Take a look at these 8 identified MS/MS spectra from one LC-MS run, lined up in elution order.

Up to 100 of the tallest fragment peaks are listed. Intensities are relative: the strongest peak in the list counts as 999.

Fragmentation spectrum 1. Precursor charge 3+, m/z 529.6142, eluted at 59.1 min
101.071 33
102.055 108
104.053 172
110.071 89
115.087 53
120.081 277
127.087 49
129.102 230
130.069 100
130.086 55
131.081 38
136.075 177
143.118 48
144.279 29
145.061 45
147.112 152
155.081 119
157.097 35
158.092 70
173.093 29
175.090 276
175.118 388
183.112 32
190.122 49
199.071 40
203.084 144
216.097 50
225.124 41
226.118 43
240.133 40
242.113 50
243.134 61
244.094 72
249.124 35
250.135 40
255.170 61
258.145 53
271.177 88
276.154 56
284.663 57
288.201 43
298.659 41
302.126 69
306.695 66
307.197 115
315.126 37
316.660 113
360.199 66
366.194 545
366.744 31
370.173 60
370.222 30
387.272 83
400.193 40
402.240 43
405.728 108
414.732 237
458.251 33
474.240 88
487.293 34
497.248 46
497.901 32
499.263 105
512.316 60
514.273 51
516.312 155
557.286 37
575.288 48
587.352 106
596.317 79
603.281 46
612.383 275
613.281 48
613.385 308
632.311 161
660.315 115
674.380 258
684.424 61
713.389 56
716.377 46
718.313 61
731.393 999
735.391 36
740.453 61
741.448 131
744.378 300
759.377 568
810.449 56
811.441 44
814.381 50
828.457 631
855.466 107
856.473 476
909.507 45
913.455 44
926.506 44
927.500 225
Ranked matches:
1) VGGREPYPGSAEVIR: very high, 99%
Chemical formula: C69H111N21O22
Monoisotopic mass: 1585.8213 Da
Protein match: Neurexin-1 (Nrxn1, Q9CS84)
Taxon: Mus musculus
Measured neutral mass: 1585.821 Da
Ions assigned:
175.118  y1
288.201  y2
387.272  y3
516.312  y4
587.352  y5
674.380  y6
731.393  y7
828.457  y8
414.732  y8^2
744.378  y14^2
157.097  b2
370.222  b4
499.263  b5
250.135  b5^2
596.317  b6
298.659  b6^2
759.377  b7
913.455  b9
158.092  y1-NH3
271.177  y2-NH3
713.389  y7-H2O
810.449  y8-H2O
811.441  y8-NH3
405.728  y8-H2O^2
735.391  y14-H2O^2
129.102  a2
127.087  int PG-CO
145.061  int GS
155.081  int PG
216.097  int GSA
242.113  int PGS
400.193  int GGRE
102.055  E immonium
136.075  Y immonium
Probably mixed in: TKTDFFEDENGQR/3 at m/z 529.57, with y3 360.199, y4 474.240, y5 603.281, y6 718.313

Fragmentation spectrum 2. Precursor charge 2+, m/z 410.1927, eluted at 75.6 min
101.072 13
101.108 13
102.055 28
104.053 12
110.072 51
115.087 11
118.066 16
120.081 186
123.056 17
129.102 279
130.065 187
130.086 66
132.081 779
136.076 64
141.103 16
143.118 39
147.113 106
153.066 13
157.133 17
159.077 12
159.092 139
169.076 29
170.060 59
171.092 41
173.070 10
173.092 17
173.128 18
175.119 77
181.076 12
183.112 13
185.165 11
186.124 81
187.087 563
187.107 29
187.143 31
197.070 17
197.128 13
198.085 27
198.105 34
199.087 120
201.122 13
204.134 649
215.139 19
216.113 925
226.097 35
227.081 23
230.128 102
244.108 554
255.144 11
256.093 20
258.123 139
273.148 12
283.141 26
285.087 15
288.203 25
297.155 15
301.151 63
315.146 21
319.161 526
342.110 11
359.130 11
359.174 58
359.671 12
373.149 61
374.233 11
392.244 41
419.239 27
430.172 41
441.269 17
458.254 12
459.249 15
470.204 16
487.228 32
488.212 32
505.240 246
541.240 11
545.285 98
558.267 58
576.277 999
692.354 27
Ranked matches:
1) GWAWDGK: very high, 99%
Chemical formula: C39H50N10O10
Monoisotopic mass: 818.3711 Da
Measured neutral mass: 818.371 Da
Ions assigned:
147.113  y1
204.134  y2
319.161  y3
505.240  y4
576.277  y5
244.108  b2
315.146  b3
129.102  y1-H2O
130.086  y1-NH3
186.124  y2-H2O
187.107  y2-NH3
301.151  y3-H2O
487.228  y4-H2O
488.212  y4-NH3
558.267  y5-H2O
226.097  b2-H2O
216.113  a2
230.128  int WA-CO
258.123  int WA
373.149  int AWD
430.172  int AWDG
101.108  K immonium
159.092  W immonium

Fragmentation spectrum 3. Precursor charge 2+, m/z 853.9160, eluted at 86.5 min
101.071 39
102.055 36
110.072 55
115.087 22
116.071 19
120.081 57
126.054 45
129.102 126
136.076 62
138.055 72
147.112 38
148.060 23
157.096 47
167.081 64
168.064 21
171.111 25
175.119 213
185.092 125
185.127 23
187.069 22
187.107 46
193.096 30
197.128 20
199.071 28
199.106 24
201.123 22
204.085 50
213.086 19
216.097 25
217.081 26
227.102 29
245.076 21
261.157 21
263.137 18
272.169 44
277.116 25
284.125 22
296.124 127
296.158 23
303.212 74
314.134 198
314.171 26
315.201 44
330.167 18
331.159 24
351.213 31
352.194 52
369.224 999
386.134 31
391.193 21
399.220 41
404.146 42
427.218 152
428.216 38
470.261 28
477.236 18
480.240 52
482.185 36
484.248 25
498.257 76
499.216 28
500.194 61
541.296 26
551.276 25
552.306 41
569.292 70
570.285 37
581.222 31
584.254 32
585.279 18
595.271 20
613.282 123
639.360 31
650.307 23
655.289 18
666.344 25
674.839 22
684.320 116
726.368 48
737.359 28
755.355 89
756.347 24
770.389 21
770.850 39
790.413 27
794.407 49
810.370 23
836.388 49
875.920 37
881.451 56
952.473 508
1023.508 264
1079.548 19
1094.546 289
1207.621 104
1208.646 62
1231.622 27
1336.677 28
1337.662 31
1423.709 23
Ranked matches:
1) ADPSELAAPELEDPPR: very high, 99%
Chemical formula: C73H115N19O28
Monoisotopic mass: 1705.8159 Da
Protein match: Calcium uptake protein 3, mitochondrial (Micu3, Q9CTY5)
Taxon: Mus musculus
Measured neutral mass: 1705.817 Da
Ions assigned:
175.119  y1
272.169  y2
369.224  y3
484.248  y4
726.368  y6
952.473  y8
1023.508  y9
1207.621  y11
1336.677  y12
1423.709  y13
187.069  b2
284.125  b3
500.194  b5
613.282  b6
684.320  b7
755.355  b8
1094.546  b11
351.213  y3-H2O
352.194  y3-NH3
482.185  b5-H2O
595.271  b6-H2O
737.359  b8-H2O
157.096  int PS-CO
167.081  int PS-H2O
185.092  int PS
185.127  int LA
199.071  int SE-H2O
199.106  int PE-CO
213.086  int DP
217.081  int SE
227.102  int PE
245.076  int ED
296.124  int PSE-H2O
296.158  int ELA-H2O
314.134  int PSE
314.171  int ELA
330.167  int SEL
427.218  int PSEL
498.257  int PSELA
569.292  int PSELAA
584.254  int PELED
102.055  E immonium

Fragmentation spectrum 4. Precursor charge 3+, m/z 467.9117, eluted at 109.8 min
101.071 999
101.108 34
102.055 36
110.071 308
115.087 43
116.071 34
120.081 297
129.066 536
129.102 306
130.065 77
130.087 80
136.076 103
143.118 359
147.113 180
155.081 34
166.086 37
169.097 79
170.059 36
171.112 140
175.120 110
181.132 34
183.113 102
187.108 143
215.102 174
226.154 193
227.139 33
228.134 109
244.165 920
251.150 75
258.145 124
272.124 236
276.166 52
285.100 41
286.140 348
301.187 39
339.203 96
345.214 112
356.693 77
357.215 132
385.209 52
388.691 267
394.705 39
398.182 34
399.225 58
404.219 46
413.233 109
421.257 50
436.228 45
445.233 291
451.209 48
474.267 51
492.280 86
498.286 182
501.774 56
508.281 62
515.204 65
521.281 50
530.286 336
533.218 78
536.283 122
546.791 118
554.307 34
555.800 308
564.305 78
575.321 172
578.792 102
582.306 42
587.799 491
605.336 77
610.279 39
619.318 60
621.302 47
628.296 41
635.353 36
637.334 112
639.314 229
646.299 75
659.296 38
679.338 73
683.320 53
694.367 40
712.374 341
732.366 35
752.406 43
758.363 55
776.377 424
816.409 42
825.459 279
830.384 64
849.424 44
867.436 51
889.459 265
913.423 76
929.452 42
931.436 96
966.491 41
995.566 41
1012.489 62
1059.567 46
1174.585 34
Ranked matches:
1) GAVDGILHM[Oxidation]FTPK: very high, 99%
Chemical formula: C63H100N16O18S
Monoisotopic mass: 1400.7122 Da
Protein match: Sodium-dependent neutral amino acid transporter SLC6A17 (Slc6a17, Q8BJI1)
Taxon: Mus musculus
Measured neutral mass: 1400.713 Da
Ions assigned:
147.113  y1
244.165  y2
345.214  y3
492.280  y4
639.314  y5
776.377  y6
388.691  y6^2
889.459  y7
445.233  y7^2
501.774  y8^2
1059.567  y9
530.286  y9^2
1174.585  y10
587.799  y10^2
637.334  y11^2
129.066  b2
228.134  b3
129.102  y1-H2O
130.087  y1-NH3
226.154  y2-H2O
227.139  y2-NH3
474.267  y4-H2O
575.321  y5-CH4SO
621.302  y5-H2O
712.374  y6-CH4SO
758.363  y6-H2O
356.693  y6-CH4SO^2
825.459  y7-CH4SO
413.233  y7-CH4SO^2
436.228  y7-H2O^2
995.566  y9-CH4SO
498.286  y9-CH4SO^2
521.281  y9-H2O^2
555.800  y10-CH4SO^2
578.792  y10-H2O^2
605.336  y11-CH4SO^2
101.071  a2
143.118  int AV-CO
171.112  int AV
187.108  int VD-CO
215.102  int VD
251.150  int LH
272.124  int VDG
285.100  int HM[Oxidation]
286.140  int AVD
385.209  int VDGI
398.182  int LHM[Oxidation]
399.225  int DGIL
421.257  int GILH
533.218  int HM[Oxidation]FT
101.108  K immonium
110.071  H immonium
120.081  F immonium

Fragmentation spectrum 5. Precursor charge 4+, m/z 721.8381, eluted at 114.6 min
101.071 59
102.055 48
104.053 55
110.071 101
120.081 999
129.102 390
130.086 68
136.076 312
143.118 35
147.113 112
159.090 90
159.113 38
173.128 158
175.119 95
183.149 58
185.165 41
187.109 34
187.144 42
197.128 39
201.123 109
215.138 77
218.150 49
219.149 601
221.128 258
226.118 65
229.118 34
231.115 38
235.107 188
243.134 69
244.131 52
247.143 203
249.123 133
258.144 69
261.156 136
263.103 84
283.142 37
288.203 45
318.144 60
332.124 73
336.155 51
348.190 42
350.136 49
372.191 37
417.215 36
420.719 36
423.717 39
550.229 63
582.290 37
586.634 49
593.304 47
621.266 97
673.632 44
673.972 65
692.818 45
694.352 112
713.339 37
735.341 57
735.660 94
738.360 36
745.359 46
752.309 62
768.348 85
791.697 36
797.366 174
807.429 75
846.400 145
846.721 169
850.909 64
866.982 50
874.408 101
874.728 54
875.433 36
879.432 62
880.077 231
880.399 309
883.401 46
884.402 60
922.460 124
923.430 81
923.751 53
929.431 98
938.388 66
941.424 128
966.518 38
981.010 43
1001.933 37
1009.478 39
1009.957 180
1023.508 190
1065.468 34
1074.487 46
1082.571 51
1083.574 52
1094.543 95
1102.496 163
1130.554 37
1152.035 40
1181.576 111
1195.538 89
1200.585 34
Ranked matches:
1) VFTFSVGQHNYDRGPIQWMAC[Carbamidomethyl]ENK: very high, 99%
Chemical formula: C128H186N36O37S2
Monoisotopic mass: 2883.3221 Da
Protein match: Voltage-dependent calcium channel subunit alpha-2/delta-1 (Cacna2d1, O08532)
Taxon: Mus musculus
Measured neutral mass: 2883.323 Da
Ions assigned:
147.113  y1
261.156  y2
550.229  y4
621.266  y5
752.309  y6
938.388  y7
745.359  y12^2
884.402  y14^2
941.424  y15^2
1009.957  y16^2
673.632  y16^3
1102.496  y18^2
735.341  y18^3
1152.035  y19^2
768.348  y19^3
1195.538  y20^2
797.366  y20^3
846.400  y21^3
880.077  y22^3
247.143  b2
348.190  b3
582.290  b5
129.102  y1-H2O
130.086  y1-NH3
244.131  y2-NH3
372.191  y3-H2O
1065.468  y17-NH3^2
219.149  a2
159.113  int SV-CO
187.109  int SV
221.128  int FT-CO
231.115  int FT-H2O
235.107  int FS
249.123  int FT
318.144  int TFS-H2O
336.155  int TFS
101.071  Q immonium
102.055  E immonium
104.053  M immonium
110.071  H immonium
120.081  F immonium
136.076  Y immonium
159.090  W immonium
673.972  y16^3 13C

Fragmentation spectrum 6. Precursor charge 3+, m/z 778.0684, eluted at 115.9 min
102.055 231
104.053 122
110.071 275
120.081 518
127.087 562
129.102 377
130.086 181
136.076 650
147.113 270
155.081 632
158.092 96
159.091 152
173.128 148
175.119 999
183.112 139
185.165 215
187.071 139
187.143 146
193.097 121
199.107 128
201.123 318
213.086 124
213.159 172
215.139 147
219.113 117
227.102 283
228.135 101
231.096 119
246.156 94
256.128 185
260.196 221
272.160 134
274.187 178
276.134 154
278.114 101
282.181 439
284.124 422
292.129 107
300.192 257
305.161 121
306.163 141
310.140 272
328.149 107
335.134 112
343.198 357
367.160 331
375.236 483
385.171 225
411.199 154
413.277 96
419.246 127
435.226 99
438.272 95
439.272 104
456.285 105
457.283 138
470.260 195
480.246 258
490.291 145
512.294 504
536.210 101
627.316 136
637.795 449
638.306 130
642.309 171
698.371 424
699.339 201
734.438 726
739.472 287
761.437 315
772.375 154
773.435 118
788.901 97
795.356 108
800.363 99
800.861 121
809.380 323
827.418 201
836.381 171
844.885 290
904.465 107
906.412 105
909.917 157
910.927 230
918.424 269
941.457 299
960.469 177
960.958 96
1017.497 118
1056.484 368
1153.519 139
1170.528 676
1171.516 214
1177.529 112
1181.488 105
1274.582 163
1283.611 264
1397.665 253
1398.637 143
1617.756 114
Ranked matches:
1) LSVLVDEYQM[Oxidation]DFHPSPVVLK: high, 90%
Chemical formula: C107H166N24O32S
Monoisotopic mass: 2331.1821 Da
Protein match: Mitofusin-2 (Mfn2, Q80U63)
Taxon: Mus musculus
Measured neutral mass: 2331.183 Da
Ions assigned:
147.113  y1
260.196  y2
739.472  y7
512.294  y9^2
788.901  y13^2
910.927  y15^2
960.469  y16^2
201.123  b2
300.192  b3
413.277  b4
129.102  y1-H2O
130.086  y1-NH3
183.112  b2-H2O
282.181  b3-H2O
1177.529  b10-NH3
173.128  a2
102.055  E immonium
104.053  M immonium
110.071  H immonium
120.081  F immonium
136.076  Y immonium
Probably mixed in: GPETLFAGYNLNDNEWHTVR/3 at m/z 778.37, with b2 155.081, y1 175.119, y2 274.187, b3 284.124, y3 375.236, b4 385.171, y5 698.371, y6 827.418, y7 941.457, y8 1056.484, y9 1170.528, y10 1283.611

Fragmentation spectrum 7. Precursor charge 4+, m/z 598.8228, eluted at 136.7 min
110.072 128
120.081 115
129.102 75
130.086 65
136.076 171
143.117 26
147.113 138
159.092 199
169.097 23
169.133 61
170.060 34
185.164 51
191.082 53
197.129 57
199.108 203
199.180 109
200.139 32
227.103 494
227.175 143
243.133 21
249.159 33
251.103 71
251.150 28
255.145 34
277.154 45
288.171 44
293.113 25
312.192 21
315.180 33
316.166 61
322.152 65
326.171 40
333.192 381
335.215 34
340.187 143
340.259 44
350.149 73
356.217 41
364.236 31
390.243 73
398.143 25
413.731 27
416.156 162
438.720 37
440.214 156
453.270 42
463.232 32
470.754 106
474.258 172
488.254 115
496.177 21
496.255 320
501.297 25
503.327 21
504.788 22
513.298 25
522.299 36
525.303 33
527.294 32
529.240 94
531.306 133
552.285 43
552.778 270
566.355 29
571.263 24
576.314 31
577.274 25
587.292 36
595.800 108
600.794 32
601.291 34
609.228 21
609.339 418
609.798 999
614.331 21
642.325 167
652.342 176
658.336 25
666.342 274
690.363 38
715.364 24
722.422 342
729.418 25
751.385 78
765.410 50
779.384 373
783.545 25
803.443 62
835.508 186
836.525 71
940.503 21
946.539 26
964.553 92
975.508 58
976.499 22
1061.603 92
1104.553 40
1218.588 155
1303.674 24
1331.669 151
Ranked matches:
1) DYHLLHPVENIPEIILYWK: very high, 99%
Chemical formula: C116H170N26O29
Monoisotopic mass: 2391.2627 Da
Protein match: Mitochondrial adenyl nucleotide antiporter SLC25A25 (Slc25a25, A2ASZ8)
Taxon: Mus musculus
Measured neutral mass: 2391.262 Da
Ions assigned:
147.113  y1
333.192  y2
496.255  y3
609.339  y4
722.422  y5
835.508  y6
964.553  y7
1061.603  y8
531.306  y8^2
416.156  b3
529.240  b4
642.325  b5
779.384  b6
438.720  b7^2
975.508  b8
488.254  b8^2
1104.553  b9
552.778  b9^2
1218.588  b10
609.798  b10^2
1331.669  b11
666.342  b11^2
129.102  y1-H2O
130.086  y1-NH3
315.180  y2-H2O
316.166  y2-NH3
946.539  y7-H2O
522.299  y8-H2O^2
398.143  b3-H2O
600.794  b10-H2O^2
601.291  b10-NH3^2
940.503  b16-NH3^2
251.103  a2
614.331  a5
751.385  a6
1303.674  a11
169.133  int PV-CO
197.129  int PV
199.108  int PE-CO
199.180  int LL-CO
227.103  int PE
227.175  int LL
243.133  int EI
249.159  int LY-CO
251.150  int HL
277.154  int LY
326.171  int PVE
340.187  int IPE
340.259  int IIL
350.149  int YW
356.217  int EII
364.236  int HLL
440.214  int PVEN
453.270  int IPEI
463.232  int LYW
501.297  int HLLH
503.327  int IILY
527.294  int YHLL
566.355  int PEIIL
576.314  int ILYW
729.418  int PEIILY
110.072  H immonium
136.076  Y immonium
159.092  W immonium

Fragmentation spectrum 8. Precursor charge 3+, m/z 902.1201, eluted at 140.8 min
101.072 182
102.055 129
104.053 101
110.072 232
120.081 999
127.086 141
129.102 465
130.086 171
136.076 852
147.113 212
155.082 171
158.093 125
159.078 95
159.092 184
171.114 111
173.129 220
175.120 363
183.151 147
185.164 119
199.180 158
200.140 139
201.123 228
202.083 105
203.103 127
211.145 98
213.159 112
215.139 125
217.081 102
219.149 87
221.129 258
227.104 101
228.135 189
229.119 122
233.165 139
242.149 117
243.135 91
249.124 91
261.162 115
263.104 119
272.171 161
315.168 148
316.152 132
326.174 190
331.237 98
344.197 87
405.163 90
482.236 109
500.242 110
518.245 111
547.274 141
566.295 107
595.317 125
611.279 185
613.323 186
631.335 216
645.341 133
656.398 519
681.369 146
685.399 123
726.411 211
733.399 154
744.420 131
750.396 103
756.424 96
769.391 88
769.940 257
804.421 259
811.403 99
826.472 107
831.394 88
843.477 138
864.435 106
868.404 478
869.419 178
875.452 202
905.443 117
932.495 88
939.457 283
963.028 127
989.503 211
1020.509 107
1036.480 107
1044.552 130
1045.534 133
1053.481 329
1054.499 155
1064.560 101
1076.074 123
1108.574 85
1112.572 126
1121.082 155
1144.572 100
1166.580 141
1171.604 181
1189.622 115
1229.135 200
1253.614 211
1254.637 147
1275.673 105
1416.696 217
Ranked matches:
1) TTSDLLLVMSNLYSLNAGSLTM[Oxidation]SEK: very high, 99%
Chemical formula: C115H194N28O42S2
Monoisotopic mass: 2703.3347 Da
Protein match: UTP--glucose-1-phosphate uridylyltransferase (Ugp2, Q91ZJ5)
Taxon: Mus musculus
Measured neutral mass: 2703.338 Da
Ions assigned:
147.113  y1
611.279  y5
811.403  y7
868.404  y8
939.457  y9
1053.481  y10
1166.580  y11
1253.614  y12
1416.696  y13
203.103  b2
405.163  b4
518.245  b5
631.335  b6
744.420  b7
843.477  b8
129.102  y1-H2O
130.086  y1-NH3
547.274  y5-CH4SO
875.452  y9-CH4SO
1036.480  y10-NH3
500.242  b5-H2O
613.323  b6-H2O
726.411  b7-H2O
315.168  int SNL
316.152  int SDL
102.055  E immonium
104.053  M immonium
136.076  Y immonium

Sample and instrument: Source species: Mus musculus. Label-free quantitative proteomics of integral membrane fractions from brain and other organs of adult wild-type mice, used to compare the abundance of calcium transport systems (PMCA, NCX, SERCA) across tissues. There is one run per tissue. Recorded for this sample: genotype: wild type; material: forebrain; extract: integral membrane fraction (carbonate-extracted); time: adult. Digestion enzyme: trypsin.